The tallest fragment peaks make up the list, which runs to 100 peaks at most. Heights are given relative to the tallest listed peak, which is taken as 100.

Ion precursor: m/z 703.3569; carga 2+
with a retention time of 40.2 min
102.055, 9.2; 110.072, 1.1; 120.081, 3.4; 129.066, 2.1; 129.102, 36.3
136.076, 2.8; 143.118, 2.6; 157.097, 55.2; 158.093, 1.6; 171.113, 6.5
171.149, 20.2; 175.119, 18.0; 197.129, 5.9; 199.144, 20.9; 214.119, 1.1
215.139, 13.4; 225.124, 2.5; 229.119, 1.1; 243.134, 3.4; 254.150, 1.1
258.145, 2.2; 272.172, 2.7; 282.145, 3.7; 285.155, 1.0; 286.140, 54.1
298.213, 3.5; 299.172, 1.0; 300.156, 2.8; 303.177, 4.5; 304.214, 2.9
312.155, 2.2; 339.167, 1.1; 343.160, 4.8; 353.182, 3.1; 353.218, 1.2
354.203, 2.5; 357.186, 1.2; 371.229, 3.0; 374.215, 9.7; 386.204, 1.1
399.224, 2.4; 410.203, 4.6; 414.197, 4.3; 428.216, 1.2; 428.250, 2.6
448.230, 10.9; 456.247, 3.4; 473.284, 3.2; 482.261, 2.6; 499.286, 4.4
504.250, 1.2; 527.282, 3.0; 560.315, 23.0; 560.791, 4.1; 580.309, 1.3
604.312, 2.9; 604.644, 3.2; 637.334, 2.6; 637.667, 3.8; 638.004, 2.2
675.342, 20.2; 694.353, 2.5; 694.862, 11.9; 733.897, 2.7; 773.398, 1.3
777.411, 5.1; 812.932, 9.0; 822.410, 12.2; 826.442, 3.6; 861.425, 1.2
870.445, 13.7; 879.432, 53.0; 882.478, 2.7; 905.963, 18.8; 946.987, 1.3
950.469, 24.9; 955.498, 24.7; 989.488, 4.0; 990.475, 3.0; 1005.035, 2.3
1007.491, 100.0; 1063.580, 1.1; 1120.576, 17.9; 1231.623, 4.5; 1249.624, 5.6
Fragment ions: 175.12 (y1), 303.18 (y2), 374.22 (y3), 473.28 (y4), 560.32 (y5), 675.34 (y6), 822.41 (y7), 879.43 (y8), 950.47 (y9), 1007.49 (y10), 504.25 (y10^2), 1120.58 (y11), 560.79 (y11^2), 1249.62 (y12), 157.10 (b2), 286.14 (b3), 399.22 (b4), 456.25 (b5), 527.28 (b6), 158.09 (y1-NH3), 357.19 (y3-NH3), 861.43 (y8-H2O), 989.49 (y10-H2O), 129.10 (a2), 258.15 (a3), 371.23 (a4), 428.25 (a5), 499.29 (a6), 694.35 (prec-H2O^2), 129.07 (int. GA), 143.12 (int. IG-CO), 171.11 (int. IG), 215.14 (int. EI-CO), 225.12 (int. EI-H2O), 229.12 (int. VE), 243.13 (int. EI), 282.15 (int. EIG-H2O), 299.17 (int. VAQ), 300.16 (int. EIG), 386.20 (int. SVAQ), 102.06 (E immonium), 120.08 (F immonium)
Putative IDs:
1. GVEIGAGFDSVAQR | secure, 99%
Mods: none
Formula: C60H96N18O21
Explained intensity: 70%
Cleavages seen: 12 of 13
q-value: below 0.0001
From protein: Chorismate synthase (aroC, Q0KC14)
Residues: 242-255
Measured neutral mass: 1404.699 Da
Stretches of unproven order: G1-V2

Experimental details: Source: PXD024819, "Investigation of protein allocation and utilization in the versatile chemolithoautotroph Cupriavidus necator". Organism(s): Cupriavidus necator H16. Recorded for this sample: strain: H16 (DSM 428); genome: GCA_000009285.2; material: whole cells; setting: chemostat steady state; medium: minimal medium, ammonium limitation (fructose carbon source); dilution rate: 0.25 per hour. The protease here was trypsin. Acquisition details: instrument Q Exactive HF, fragmentation HCD.